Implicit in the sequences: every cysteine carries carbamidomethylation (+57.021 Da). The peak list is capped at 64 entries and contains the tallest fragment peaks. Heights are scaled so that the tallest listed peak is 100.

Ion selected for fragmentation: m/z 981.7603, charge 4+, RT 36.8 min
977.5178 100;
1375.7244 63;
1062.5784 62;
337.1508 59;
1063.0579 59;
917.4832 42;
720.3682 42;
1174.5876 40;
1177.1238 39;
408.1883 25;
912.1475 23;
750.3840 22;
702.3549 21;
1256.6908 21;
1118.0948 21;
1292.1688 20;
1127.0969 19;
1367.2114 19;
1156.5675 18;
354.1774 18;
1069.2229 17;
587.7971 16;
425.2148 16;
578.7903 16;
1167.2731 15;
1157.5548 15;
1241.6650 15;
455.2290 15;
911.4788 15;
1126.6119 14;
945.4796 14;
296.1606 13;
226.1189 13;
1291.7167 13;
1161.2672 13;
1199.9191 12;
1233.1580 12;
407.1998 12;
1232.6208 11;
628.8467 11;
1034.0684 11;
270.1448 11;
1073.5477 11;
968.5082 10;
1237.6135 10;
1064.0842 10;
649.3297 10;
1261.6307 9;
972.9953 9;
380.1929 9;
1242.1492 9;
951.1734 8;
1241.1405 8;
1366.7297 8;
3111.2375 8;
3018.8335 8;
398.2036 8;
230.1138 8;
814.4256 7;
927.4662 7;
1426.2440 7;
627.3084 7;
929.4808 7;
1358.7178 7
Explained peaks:
1256.6908,y(10)
628.8467,y(10)(2+)
977.5178,y(17)(2+)
1034.0684,y(18)(2+)
1062.5784,y(19)(2+)
1177.1238,y(21)(2+)
1375.7244,y(25)(2+)
917.4832,y(25)(3+)
1426.2440,y(26)(2+)
951.1734,y(26)(3+)
1167.2731,y(32)(3+)
226.1189,b(2)
354.1774,b(3)
425.2148,b(4)
720.3682,b(7)
945.4796,b(9)
1073.5477,b(10)
1174.5876,b(11)
968.5082,y(17)-H2O(2+)
1118.0948,y(20)-NH3(2+)
1367.2114,y(25)-NH3(2+)
337.1508,b(3)-NH3
407.1998,b(4)-H2O
408.1883,b(4)-NH3
702.3549,b(7)-H2O
927.4662,b(9)-H2O
1156.5675,b(11)-H2O
1157.5548,b(11)-NH3
230.1138,int QT
270.1448,int TPA
296.1606,int PPT
398.2036,int QTPA
455.2290,int TPQQ
627.3084,int PATQTQ
649.3297,int PPTPQQ
Ranking:
* QPQAPPTPQQTPATQTQGLPTQAQATPQHQQQHLLK: good, 90%
Modified residues: none
Elemental formula: C169H271N53O55
Mass error: +2.1 ppm
Cleavages seen: 12 of 35
From protein: AP2-associated protein kinase 1 (Aak1, Q3UHJ0)
Organism: Mus musculus
Precursor neutral mass: 3923.012 Da
Residues whose order the peaks leave open: Q1-P2, P5-T7, P8-Q9, P12-Q15, T16-Q17, P20-T26, P27-K36

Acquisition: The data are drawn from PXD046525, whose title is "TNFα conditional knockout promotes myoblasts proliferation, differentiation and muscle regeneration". Biological source: Mus musculus. Experimental condition: material: primary myoblasts; genotype: floxed control (Tnf flox); time: 2 days differentiation; extract: cytoplasmic protein fraction. The proteins had been digested by trypsin. Measured on Orbitrap Exploris 480 (HCD).